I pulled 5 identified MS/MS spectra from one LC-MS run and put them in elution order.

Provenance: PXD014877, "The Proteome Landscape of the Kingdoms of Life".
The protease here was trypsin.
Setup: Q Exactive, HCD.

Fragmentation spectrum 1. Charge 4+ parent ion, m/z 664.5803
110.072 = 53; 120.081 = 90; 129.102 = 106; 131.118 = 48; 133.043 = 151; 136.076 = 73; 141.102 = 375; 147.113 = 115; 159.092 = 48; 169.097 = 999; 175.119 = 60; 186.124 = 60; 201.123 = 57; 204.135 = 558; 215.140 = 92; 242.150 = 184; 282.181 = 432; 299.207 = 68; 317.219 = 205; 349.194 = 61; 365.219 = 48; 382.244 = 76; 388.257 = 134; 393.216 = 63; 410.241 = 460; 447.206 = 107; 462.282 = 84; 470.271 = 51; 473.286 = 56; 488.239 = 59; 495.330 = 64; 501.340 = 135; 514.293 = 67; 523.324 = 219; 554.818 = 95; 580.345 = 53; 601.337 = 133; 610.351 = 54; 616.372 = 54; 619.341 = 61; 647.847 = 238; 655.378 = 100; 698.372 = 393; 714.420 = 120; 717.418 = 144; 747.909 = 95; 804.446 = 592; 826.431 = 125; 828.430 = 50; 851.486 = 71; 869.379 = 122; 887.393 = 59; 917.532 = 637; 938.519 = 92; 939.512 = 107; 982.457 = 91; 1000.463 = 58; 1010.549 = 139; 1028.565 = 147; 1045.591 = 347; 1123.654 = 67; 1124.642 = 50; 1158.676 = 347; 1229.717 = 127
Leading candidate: ELTQHYDLC(+57.02)VTGEGLSHLQALNR selected as M+1
ID confidence: confident
Modifications: carbamidomethylation on C9; Precursor neutral mass: 2654.292 Da (M+1 peak)
Peak assignments:
110.072 = 53 <imm. H>; 120.081 = 90 <unknown>; 129.102 = 106 <unknown>; 131.118 = 48 <unknown>; 133.043 = 151 <imm. C(cam)>; 136.076 = 73 <imm. Y>; 141.102 = 375 <unknown>; 147.113 = 115 <unknown>; 159.092 = 48 <unknown>; 169.097 = 999 <unknown>; 175.119 = 60 <y1>; 186.124 = 60 <unknown>; 201.123 = 57 <unknown>; 204.135 = 558 <unknown>; 215.140 = 92 <a2>; 242.150 = 184 <unknown>; 282.181 = 432 <unknown>; 299.207 = 68 <unknown>; 317.219 = 205 <unknown>; 349.194 = 61 <unknown>; 365.219 = 48 <unknown>; 382.244 = 76 <unknown>; 388.257 = 134 <unknown>; 393.216 = 63 <unknown>; 410.241 = 460 <unknown>; 447.206 = 107 <unknown>; 462.282 = 84 <unknown>; 470.271 = 51 <unknown>; 473.286 = 56 <y4>; 488.239 = 59 <unknown>; 495.330 = 64 <unknown>; 501.340 = 135 <unknown>; 514.293 = 67 <unknown>; 523.324 = 219 <unknown>; 554.818 = 95 <y10++>; 580.345 = 53 <unknown>; 601.337 = 133 <y5>; 610.351 = 54 <unknown>; 616.372 = 54 <unknown>; 619.341 = 61 <y11++>; 647.847 = 238 <y12++>; 655.378 = 100 <unknown>; 698.372 = 393 <y13++>; 714.420 = 120 <y6>; 717.418 = 144 <unknown>; 747.909 = 95 <y14++>; 804.446 = 592 <unknown>; 826.431 = 125 <unknown>; 828.430 = 50 <unknown>; 851.486 = 71 <y7>; 869.379 = 122 <b7-H2O>; 887.393 = 59 <b7>; 917.532 = 637 <unknown>; 938.519 = 92 <y8>; 939.512 = 107 <unknown>; 982.457 = 91 <b8-H2O>; 1000.463 = 58 <b8>; 1010.549 = 139 <unknown>; 1028.565 = 147 <unknown>; 1045.591 = 347 <unknown>; 1123.654 = 67 <unknown>; 1124.642 = 50 <unknown>; 1158.676 = 347 <unknown>; 1229.717 = 127 <unknown>

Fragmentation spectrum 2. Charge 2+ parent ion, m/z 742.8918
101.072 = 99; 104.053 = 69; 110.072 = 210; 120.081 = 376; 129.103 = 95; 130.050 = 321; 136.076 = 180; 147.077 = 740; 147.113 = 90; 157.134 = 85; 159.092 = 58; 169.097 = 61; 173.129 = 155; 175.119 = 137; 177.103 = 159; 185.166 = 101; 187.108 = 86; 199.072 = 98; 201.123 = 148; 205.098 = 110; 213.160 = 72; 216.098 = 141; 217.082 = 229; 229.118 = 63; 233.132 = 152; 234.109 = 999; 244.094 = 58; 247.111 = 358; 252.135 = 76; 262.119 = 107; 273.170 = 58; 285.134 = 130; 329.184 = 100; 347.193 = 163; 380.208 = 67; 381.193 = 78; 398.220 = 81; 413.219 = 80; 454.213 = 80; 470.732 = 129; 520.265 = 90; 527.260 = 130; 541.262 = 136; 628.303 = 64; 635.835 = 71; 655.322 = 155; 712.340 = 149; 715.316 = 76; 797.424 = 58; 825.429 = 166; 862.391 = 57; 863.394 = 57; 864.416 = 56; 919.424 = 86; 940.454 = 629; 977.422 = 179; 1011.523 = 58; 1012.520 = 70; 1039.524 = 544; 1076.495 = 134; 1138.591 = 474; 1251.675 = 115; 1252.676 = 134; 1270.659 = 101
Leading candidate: HFIEQGIDVVLSQ
ID confidence: confident
Modifications: none; Precursor neutral mass: 1483.769 Da
Peak assignments:
101.072 = 99 <imm. Q>; 104.053 = 69 <unknown>; 110.072 = 210 <imm. H>; 120.081 = 376 <imm. F>; 129.103 = 95 <unknown>; 130.050 = 321 <y1-NH3>; 136.076 = 180 <unknown>; 147.077 = 740 <y1>; 147.113 = 90 <unknown>; 157.134 = 85 <unknown>; 159.092 = 58 <unknown>; 169.097 = 61 <unknown>; 173.129 = 155 <int. LS-CO>; 175.119 = 137 <unknown>; 177.103 = 159 <unknown>; 185.166 = 101 <int. VL-CO>; 187.108 = 86 <unknown>; 199.072 = 98 <unknown>; 201.123 = 148 <int. LS>; 205.098 = 110 <unknown>; 213.160 = 72 <int. VL>; 216.098 = 141 <y2-H2O>; 217.082 = 229 <y2-NH3>; 229.118 = 63 <int. ID>; 233.132 = 152 <unknown>; 234.109 = 999 <y2>; 244.094 = 58 <unknown>; 247.111 = 358 <unknown>; 252.135 = 76 <unknown>; 262.119 = 107 <unknown>; 273.170 = 58 <unknown>; 285.134 = 130 <b2>; 329.184 = 100 <y3-H2O>; 347.193 = 163 <y3>; 380.208 = 67 <b3-H2O>; 381.193 = 78 <unknown>; 398.220 = 81 <b3>; 413.219 = 80 <b7++>; 454.213 = 80 <unknown>; 470.732 = 129 <b8++>; 520.265 = 90 <b9++>; 527.260 = 130 <b4>; 541.262 = 136 <unknown>; 628.303 = 64 <unknown>; 635.835 = 71 <unknown>; 655.322 = 155 <b5>; 712.340 = 149 <b6>; 715.316 = 76 <unknown>; 797.424 = 58 <unknown>; 825.429 = 166 <b7>; 862.391 = 57 <unknown>; 863.394 = 57 <unknown>; 864.416 = 56 <unknown>; 919.424 = 86 <unknown>; 940.454 = 629 <b8>; 977.422 = 179 <unknown>; 1011.523 = 58 <a9>; 1012.520 = 70 <a9 iso1>; 1039.524 = 544 <b9>; 1076.495 = 134 <unknown>; 1138.591 = 474 <b10>; 1251.675 = 115 <b11>; 1252.676 = 134 <b11 iso1>; 1270.659 = 101 <unknown>

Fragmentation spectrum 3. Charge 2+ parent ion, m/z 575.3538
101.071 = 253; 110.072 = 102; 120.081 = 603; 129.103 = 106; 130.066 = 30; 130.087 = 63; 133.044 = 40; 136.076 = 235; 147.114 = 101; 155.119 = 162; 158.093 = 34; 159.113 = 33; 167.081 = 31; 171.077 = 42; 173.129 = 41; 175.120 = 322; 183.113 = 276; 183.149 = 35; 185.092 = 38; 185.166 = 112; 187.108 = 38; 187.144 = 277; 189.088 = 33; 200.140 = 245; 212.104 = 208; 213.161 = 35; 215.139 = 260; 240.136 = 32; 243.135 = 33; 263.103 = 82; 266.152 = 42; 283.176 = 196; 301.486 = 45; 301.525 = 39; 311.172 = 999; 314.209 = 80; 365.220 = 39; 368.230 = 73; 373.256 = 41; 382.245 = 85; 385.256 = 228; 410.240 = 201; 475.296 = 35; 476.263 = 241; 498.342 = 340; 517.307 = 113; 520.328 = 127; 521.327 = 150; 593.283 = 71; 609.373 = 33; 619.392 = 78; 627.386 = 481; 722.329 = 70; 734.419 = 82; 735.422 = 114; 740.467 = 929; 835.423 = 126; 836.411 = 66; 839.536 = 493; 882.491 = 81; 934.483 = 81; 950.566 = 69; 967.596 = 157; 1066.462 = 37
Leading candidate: (+26.02)-VGQVLELPLR
ID confidence: probable
Modifications: an acetaldehyde adduct on the N-terminus; Precursor neutral mass: 1148.693 Da
Peak assignments:
101.071 = 253 <imm. Q>; 110.072 = 102 <unknown>; 120.081 = 603 <unknown>; 129.103 = 106 <unknown>; 130.066 = 30 <unknown>; 130.087 = 63 <unknown>; 133.044 = 40 <unknown>; 136.076 = 235 <unknown>; 147.114 = 101 <unknown>; 155.119 = 162 <a2>; 158.093 = 34 <y1-NH3>; 159.113 = 33 <unknown>; 167.081 = 31 <unknown>; 171.077 = 42 <unknown>; 173.129 = 41 <unknown>; 175.120 = 322 <y1>; 183.113 = 276 <b2>; 183.149 = 35 <unknown>; 185.092 = 38 <unknown>; 185.166 = 112 <int. VL-CO>; 187.108 = 38 <unknown>; 187.144 = 277 <unknown>; 189.088 = 33 <unknown>; 200.140 = 245 <unknown>; 212.104 = 208 <unknown>; 213.161 = 35 <int. VL>; 215.139 = 260 <int. LE-CO>; 240.136 = 32 <unknown>; 243.135 = 33 <int. LE>; 263.103 = 82 <unknown>; 266.152 = 42 <unknown>; 283.176 = 196 <a3>; 301.486 = 45 <unknown>; 301.525 = 39 <unknown>; 311.172 = 999 <b3>; 314.209 = 80 <unknown>; 365.220 = 39 <unknown>; 368.230 = 73 <y3-NH3>; 373.256 = 41 <unknown>; 382.245 = 85 <a4>; 385.256 = 228 <y3>; 410.240 = 201 <b4>; 475.296 = 35 <y8-H2O++>; 476.263 = 241 <unknown>; 498.342 = 340 <y4>; 517.307 = 113 <unknown>; 520.328 = 127 <unknown>; 521.327 = 150 <unknown>; 593.283 = 71 <unknown>; 609.373 = 33 <y5-H2O>; 619.392 = 78 <unknown>; 627.386 = 481 <y5>; 722.329 = 70 <unknown>; 734.419 = 82 <unknown>; 735.422 = 114 <unknown>; 740.467 = 929 <y6>; 835.423 = 126 <unknown>; 836.411 = 66 <unknown>; 839.536 = 493 <y7>; 882.491 = 81 <unknown>; 934.483 = 81 <unknown>; 950.566 = 69 <y8-NH3>; 967.596 = 157 <y8>; 1066.462 = 37 <unknown>

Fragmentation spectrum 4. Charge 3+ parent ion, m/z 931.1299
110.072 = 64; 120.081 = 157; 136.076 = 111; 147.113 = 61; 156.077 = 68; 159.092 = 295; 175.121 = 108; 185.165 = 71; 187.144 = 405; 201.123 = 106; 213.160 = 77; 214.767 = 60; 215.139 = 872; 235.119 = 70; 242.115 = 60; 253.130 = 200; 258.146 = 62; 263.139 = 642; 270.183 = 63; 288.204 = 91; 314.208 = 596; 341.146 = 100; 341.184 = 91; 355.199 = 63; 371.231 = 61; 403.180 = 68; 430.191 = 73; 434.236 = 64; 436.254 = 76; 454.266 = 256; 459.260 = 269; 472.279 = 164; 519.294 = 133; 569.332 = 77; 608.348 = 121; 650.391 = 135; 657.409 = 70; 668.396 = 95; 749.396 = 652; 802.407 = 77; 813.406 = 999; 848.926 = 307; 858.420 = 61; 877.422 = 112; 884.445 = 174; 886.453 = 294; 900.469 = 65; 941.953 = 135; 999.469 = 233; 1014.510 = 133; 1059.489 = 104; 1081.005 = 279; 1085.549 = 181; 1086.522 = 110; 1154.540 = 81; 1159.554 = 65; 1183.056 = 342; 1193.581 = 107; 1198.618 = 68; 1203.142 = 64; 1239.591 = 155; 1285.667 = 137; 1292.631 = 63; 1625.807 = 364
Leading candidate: TLVLGFYDDAAPQDSLAQHPAFTSAR
ID confidence: confident
Modifications: none; Precursor neutral mass: 2790.368 Da
Peak assignments:
110.072 = 64 <imm. H>; 120.081 = 157 <imm. F>; 136.076 = 111 <imm. Y>; 147.113 = 61 <unknown>; 156.077 = 68 <unknown>; 159.092 = 295 <unknown>; 175.121 = 108 <y1>; 185.165 = 71 <int. LV-CO>; 187.144 = 405 <a2>; 201.123 = 106 <int. SL>; 213.160 = 77 <int. LV>; 214.767 = 60 <unknown>; 215.139 = 872 <b2>; 235.119 = 70 <int. HP>; 242.115 = 60 <unknown>; 253.130 = 200 <unknown>; 258.146 = 62 <unknown>; 263.139 = 642 <unknown>; 270.183 = 63 <int. VLG>; 288.204 = 91 <unknown>; 314.208 = 596 <b3>; 341.146 = 100 <int. PQD>; 341.184 = 91 <unknown>; 355.199 = 63 <unknown>; 371.231 = 61 <unknown>; 403.180 = 68 <unknown>; 430.191 = 73 <unknown>; 434.236 = 64 <y4>; 436.254 = 76 <unknown>; 454.266 = 256 <unknown>; 459.260 = 269 <unknown>; 472.279 = 164 <unknown>; 519.294 = 133 <unknown>; 569.332 = 77 <unknown>; 608.348 = 121 <unknown>; 650.391 = 135 <unknown>; 657.409 = 70 <unknown>; 668.396 = 95 <unknown>; 749.396 = 652 <y7>; 802.407 = 77 <unknown>; 813.406 = 999 <y15++>; 848.926 = 307 <y16++>; 858.420 = 61 <unknown>; 877.422 = 112 <unknown>; 884.445 = 174 <y17++>; 886.453 = 294 <y8>; 900.469 = 65 <unknown>; 941.953 = 135 <y18++>; 999.469 = 233 <y19++>; 1014.510 = 133 <y9>; 1059.489 = 104 <unknown>; 1081.005 = 279 <y20++>; 1085.549 = 181 <y10>; 1086.522 = 110 <unknown>; 1154.540 = 81 <y21++>; 1159.554 = 65 <unknown>; 1183.056 = 342 <y22++>; 1193.581 = 107 <unknown>; 1198.618 = 68 <unknown>; 1203.142 = 64 <unknown>; 1239.591 = 155 <y23++>; 1285.667 = 137 <y12>; 1292.631 = 63 <unknown>; 1625.807 = 364 <y15>

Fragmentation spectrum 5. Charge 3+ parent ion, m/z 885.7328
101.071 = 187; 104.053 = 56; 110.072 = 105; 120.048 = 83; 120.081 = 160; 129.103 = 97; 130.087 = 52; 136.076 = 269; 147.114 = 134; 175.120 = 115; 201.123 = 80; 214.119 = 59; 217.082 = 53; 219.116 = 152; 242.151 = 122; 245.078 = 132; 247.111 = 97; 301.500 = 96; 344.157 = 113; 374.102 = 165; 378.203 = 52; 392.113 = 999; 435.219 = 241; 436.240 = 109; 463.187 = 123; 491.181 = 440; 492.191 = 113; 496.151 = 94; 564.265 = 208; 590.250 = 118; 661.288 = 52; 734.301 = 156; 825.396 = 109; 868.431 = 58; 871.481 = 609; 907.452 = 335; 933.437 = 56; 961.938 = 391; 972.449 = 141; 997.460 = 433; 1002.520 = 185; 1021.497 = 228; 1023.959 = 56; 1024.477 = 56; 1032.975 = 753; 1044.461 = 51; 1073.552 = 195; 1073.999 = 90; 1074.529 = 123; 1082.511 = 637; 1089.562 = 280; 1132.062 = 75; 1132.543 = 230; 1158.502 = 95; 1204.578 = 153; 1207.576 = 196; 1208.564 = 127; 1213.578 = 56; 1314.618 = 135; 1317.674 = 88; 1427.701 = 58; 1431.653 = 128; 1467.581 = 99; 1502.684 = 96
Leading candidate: DEM(+15.99)VVAAGTDFASHWNPFVEGGSSK selected as M+1
ID confidence: confident
Modifications: oxidation on M3; Precursor neutral mass: 2654.177 Da (M+1 peak)
Peak assignments:
101.071 = 187 <unknown>; 104.053 = 56 <imm. M>; 110.072 = 105 <imm. H>; 120.048 = 83 <unknown>; 120.081 = 160 <imm. F>; 129.103 = 97 <y1-H2O>; 130.087 = 52 <y1-NH3>; 136.076 = 269 <unknown>; 147.114 = 134 <y1>; 175.120 = 115 <unknown>; 201.123 = 80 <unknown>; 214.119 = 59 <unknown>; 217.082 = 53 <a2>; 219.116 = 152 <int. M(+15.99)V-CO>; 242.151 = 122 <int. VAA>; 245.078 = 132 <b2>; 247.111 = 97 <int. M(+15.99)V>; 301.500 = 96 <unknown>; 344.157 = 113 <unknown>; 374.102 = 165 <b3-H2O>; 378.203 = 52 <y4>; 392.113 = 999 <b3>; 435.219 = 241 <y5>; 436.240 = 109 <unknown>; 463.187 = 123 <a4>; 491.181 = 440 <b4>; 492.191 = 113 <unknown>; 496.151 = 94 <unknown>; 564.265 = 208 <y6>; 590.250 = 118 <b5>; 661.288 = 52 <b6>; 734.301 = 156 <unknown>; 825.396 = 109 <y15++>; 868.431 = 58 <unknown>; 871.481 = 609 <unknown>; 907.452 = 335 <y9>; 933.437 = 56 <y17++>; 961.938 = 391 <y18++>; 972.449 = 141 <unknown>; 997.460 = 433 <y19++>; 1002.520 = 185 <unknown>; 1021.497 = 228 <y10>; 1023.959 = 56 <y20-H2O++>; 1024.477 = 56 <y20-NH3++>; 1032.975 = 753 <y20++>; 1044.461 = 51 <unknown>; 1073.552 = 195 <unknown>; 1073.999 = 90 <y21-NH3++>; 1074.529 = 123 <unknown>; 1082.511 = 637 <y21++>; 1089.562 = 280 <unknown>; 1132.062 = 75 <y22++>; 1132.543 = 230 <unknown>; 1158.502 = 95 <b22-H2O++>; 1204.578 = 153 <unknown>; 1207.576 = 196 <y11>; 1208.564 = 127 <unknown>; 1213.578 = 56 <unknown>; 1314.618 = 135 <unknown>; 1317.674 = 88 <unknown>; 1427.701 = 58 <unknown>; 1431.653 = 128 <y13>; 1467.581 = 99 <unknown>; 1502.684 = 96 <y14>